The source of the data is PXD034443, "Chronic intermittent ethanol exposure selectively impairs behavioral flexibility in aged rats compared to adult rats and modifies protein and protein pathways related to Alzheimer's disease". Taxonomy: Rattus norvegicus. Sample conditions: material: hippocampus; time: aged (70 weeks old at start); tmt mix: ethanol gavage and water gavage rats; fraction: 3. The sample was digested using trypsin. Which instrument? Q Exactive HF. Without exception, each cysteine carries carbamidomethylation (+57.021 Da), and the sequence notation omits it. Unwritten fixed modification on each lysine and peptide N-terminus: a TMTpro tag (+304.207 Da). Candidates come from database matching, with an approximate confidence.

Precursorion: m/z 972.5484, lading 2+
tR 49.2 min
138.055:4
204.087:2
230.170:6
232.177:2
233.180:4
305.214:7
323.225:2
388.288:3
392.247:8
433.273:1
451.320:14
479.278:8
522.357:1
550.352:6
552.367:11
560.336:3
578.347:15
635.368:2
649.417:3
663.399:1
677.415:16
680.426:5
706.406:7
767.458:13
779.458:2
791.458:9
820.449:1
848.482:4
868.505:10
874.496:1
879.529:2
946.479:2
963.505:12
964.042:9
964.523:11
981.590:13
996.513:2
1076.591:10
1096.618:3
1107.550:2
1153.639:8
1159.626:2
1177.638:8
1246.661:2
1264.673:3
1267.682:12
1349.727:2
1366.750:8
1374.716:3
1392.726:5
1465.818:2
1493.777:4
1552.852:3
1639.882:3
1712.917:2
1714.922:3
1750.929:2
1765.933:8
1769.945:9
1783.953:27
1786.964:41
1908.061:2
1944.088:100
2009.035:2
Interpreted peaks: 451.320 [y1 +K], 552.367 [y2 +T], 680.426 [y3 +Q], 767.458 [y4 +S], 868.505 [y5 +T], 981.590 [y6 +L], 1096.618 [y7 +D], 1153.639 [y8 +G], 1267.682 [y9 +N], 1366.750 [y10 +V], 1465.818 [y11 +V], 1552.852 [y12 +S], 392.247 [b1 +S], 479.278 [b2 +S], 578.347 [b3 +V], 677.415 [b4 +V], 791.458 [b5 +N], 848.482 [b6 +G], 963.505 [b7 +D], 1076.591 [b8 +L], 1177.638 [b9 +T], 1264.673 [b10 +S], 1392.726 [b11 +Q], 1493.777 [b12 +T], 663.399 [y3-NH3], 1349.727 [y10-NH3], 560.336 [b3-H2O], 946.479 [b7-NH3], 1159.626 [b9-H2O], 1246.661 [b10-H2O], 1374.716 [b11-H2O], 550.352 [a3], 649.417 [a4], 964.042 [p-NH3²⁺], 1944.088 [p], 305.214 [cleaved tag]
First choice: SSVVNGDLTSQTK
Est. probability: 0.99
Modifications: only the fixed ones
Molecular formula: C70[13C]14H144N18[15N]4O29
Monoisotopic mass: 1943.0821 Da
Backbone bonds with an ion: 12 of 12
Precursor neutral mass: 1943.082 Da